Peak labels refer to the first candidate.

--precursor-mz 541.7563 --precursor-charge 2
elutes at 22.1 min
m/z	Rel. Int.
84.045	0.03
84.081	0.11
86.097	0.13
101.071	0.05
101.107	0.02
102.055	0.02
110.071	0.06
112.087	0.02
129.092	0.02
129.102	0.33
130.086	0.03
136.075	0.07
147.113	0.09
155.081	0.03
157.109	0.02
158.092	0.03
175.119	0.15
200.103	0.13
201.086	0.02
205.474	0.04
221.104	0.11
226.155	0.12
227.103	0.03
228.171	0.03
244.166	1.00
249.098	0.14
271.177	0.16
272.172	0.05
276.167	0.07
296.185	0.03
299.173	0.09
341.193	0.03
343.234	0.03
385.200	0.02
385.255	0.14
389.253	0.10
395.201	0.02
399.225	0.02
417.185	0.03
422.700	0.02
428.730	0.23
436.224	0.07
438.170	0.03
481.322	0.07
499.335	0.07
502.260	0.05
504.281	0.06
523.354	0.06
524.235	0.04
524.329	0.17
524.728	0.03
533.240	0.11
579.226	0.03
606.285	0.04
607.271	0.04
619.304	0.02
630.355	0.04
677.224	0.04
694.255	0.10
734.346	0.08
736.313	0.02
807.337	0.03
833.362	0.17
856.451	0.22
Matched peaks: 175.119 y1, 276.167 y2, 389.253 y3, 504.281 y4, 619.304 y5, 579.226 b4, 694.255 b5, 807.337 b6, 157.109 y1-H2O, 158.092 y1-NH3, 296.185 b2-NH3, 677.224 b5-NH3, 533.240 precursor-NH3 2+, 86.097 imm L/I, 112.087 imm R-NH3
Suggested sequence: RRC(+47.98)DDLTR
P(correct): 0.90
Could also be: none found
Modifications: trioxidation on C3; Formula: C39H71N17O17S; Bond coverage: 5 of 7; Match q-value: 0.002; Protein match: Probable ATP-dependent RNA helicase DDX17 (DDX17, Q92841); Position in protein: 429-436; Measured neutral mass: 1081.498 Da

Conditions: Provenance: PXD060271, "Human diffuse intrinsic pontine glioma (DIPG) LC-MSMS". The sample derives from Homo sapiens. Protease used: trypsin. Instrument used: Q Exactive HF. Fragmentation used: HCD.